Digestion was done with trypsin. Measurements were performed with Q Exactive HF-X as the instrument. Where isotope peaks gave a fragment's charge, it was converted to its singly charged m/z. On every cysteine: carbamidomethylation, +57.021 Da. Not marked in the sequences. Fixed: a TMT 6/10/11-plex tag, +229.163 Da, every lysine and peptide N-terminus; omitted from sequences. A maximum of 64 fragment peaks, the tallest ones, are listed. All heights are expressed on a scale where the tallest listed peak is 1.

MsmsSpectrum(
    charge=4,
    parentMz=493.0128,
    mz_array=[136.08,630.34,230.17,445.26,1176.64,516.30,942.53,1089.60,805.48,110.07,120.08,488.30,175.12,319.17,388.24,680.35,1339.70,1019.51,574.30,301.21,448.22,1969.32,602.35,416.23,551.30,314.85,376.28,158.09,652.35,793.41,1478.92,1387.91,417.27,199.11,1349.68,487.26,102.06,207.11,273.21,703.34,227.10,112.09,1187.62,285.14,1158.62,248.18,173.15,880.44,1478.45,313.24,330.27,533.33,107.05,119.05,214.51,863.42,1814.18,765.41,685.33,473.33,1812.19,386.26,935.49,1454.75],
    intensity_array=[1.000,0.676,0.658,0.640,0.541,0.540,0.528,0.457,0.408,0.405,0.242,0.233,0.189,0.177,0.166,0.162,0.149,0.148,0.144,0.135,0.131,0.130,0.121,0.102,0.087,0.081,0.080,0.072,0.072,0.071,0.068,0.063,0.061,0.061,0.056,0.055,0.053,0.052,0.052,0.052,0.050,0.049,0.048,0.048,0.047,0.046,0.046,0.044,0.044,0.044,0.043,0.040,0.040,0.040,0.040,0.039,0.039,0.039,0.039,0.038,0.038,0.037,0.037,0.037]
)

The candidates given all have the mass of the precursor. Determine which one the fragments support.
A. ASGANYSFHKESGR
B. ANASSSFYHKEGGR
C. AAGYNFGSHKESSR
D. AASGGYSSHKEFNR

Answer: A

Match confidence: 99%
Interpreted peaks:
102.06	Imm-E
110.07	Imm-H
112.09	Imm-R-NH3
120.08	Imm-F
136.08	Imm-Y
158.09	y1-NH3
175.12	y1
230.17	intact tag
273.21	a1
285.14	int(FH)
301.21	b1
314.85	y6(3+)
319.17	y3
388.24	b2
417.27	a3
445.26	b3
448.22	y4
488.30	a4
516.30	b4
602.35	a5
630.34	b5
765.41	a6
793.41	b6
805.48	y5
863.42	b7-NH3
880.44	b7
942.53	y6
1089.60	y7
1158.62	y8-H2O
1176.64	y8
1339.70	y9